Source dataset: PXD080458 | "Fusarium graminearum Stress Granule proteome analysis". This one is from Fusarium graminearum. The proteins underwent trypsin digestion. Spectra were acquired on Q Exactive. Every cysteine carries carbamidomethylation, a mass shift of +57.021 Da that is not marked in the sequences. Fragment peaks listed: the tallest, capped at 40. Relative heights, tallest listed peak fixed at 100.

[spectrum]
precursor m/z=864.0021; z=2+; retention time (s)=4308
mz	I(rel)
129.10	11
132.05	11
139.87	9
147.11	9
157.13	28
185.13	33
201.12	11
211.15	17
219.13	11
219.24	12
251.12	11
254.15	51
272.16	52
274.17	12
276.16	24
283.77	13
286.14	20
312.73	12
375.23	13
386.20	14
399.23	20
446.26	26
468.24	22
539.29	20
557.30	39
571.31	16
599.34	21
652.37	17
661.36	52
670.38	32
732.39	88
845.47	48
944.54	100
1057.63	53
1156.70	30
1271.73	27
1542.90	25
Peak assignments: 129.10 (y1-H2O) | 147.11 (y1) | 157.13 (a2) | 185.13 (b2) | 201.12 (int(IS)) | 254.15 (b3-H2O) | 272.16 (b3) | 276.16 (y2) | 286.14 (int(ADV)) | 375.23 (y3) | 399.23 (int(LADV)) | 446.26 (y4) | 571.31 (b6) | 652.37 (b7-H2O) | 661.36 (y7) | 670.38 (b7) | 732.39 (y8) | 845.47 (y9) | 944.54 (y10) | 1057.63 (y11) | 1156.70 (y12) | 1271.73 (y13)
Match: AISLADVIVLAGSAAVEK
Chance of being right: 99%
Close rivals: n/a
Elemental formula: C77H135N19O25
Mass error: +1.2 ppm
Protein match: Catalase-peroxidase (FG02974.1, I1RGU6)
Position in protein: 587-604
Species: Gibberella zeae
Residues whose order the peaks leave open: A1-I2, L4-A5, G12-A14